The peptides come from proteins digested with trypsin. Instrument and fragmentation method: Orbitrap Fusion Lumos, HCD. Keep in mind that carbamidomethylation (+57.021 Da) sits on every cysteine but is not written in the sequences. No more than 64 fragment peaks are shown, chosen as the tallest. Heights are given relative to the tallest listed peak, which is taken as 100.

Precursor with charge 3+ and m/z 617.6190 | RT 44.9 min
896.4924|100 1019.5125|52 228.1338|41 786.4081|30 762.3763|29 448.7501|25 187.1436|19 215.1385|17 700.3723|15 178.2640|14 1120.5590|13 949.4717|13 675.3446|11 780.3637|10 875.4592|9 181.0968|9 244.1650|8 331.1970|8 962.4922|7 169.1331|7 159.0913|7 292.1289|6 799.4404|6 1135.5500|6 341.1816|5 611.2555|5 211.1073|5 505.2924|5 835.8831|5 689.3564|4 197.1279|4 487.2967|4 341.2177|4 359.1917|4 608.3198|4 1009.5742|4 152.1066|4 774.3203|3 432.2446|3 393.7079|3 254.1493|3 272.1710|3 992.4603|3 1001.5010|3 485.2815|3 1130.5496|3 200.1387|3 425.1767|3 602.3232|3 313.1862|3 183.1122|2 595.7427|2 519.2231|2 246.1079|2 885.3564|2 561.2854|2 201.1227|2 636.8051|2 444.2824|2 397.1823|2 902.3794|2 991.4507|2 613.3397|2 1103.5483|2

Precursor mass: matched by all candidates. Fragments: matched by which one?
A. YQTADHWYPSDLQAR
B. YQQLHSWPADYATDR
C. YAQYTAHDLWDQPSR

Option A: YQTADHWYPSDLQAR. The b and y ions that match come to 11 for A, 2 for B and 0 for C.

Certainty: very strong
Labelled peaks: 487.2967 y4; 602.3232 y5; 689.3564 y6; 786.4081 y7; 393.7079 y7^2; 949.4717 y8; 1135.5500 y9; 636.8051 y10^2; 780.3637 y13^2; 292.1289 b2; 902.3794 b7; 835.8831 y14-NH3^2; 885.3564 b7-NH3; 159.0913 imm. W
Another precursor seems to contribute: LTGSLSGWTSPK [z=2] - 215.1385 b2; 244.1650 y2; 331.1970 y3; 359.1917 b4; 432.2446 y4; 675.3446 y6; 762.3763 y7; 875.4592 y8; 962.4922 y9; 1019.5125 y10; 1120.5590 y11